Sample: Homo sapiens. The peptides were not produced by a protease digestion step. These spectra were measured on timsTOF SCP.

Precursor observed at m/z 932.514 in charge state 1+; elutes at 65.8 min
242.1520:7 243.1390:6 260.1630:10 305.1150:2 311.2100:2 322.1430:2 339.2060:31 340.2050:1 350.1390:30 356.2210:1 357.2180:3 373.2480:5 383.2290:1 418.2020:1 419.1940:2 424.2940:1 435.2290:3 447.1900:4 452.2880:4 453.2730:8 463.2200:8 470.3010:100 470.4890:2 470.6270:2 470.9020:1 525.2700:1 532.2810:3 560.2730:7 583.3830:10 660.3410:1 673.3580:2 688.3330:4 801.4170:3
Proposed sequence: DAYIPLQI, 95%
Modified residues: none | Molecular formula: C44H69N9O13 | Intensity explained: 87% | Cleavages seen: 5 of 7 | Protein match: PIH1 domain-containing protein 1 (PIH1D1, Q9NWS0) | Location: 256-263 | Protein's organism: Homo sapiens | Measured neutral mass: 931.507 Da | Order not shown by the fragments: D1-Y3
Ions assigned: y2-H2O at 242.1520; y2 at 260.1630; a3 at 322.1430; int PLQ at 339.2060; int PLQ isotope at 340.2050; b3 at 350.1390; y3 at 373.2480; a4 at 435.2290; y4-H2O at 452.2880; y4-NH3 at 453.2730; b4 at 463.2200; y4 at 470.3010; a5 at 532.2810; b5 at 560.2730; y5 at 583.3830; b6 at 673.3580; b7 at 801.4170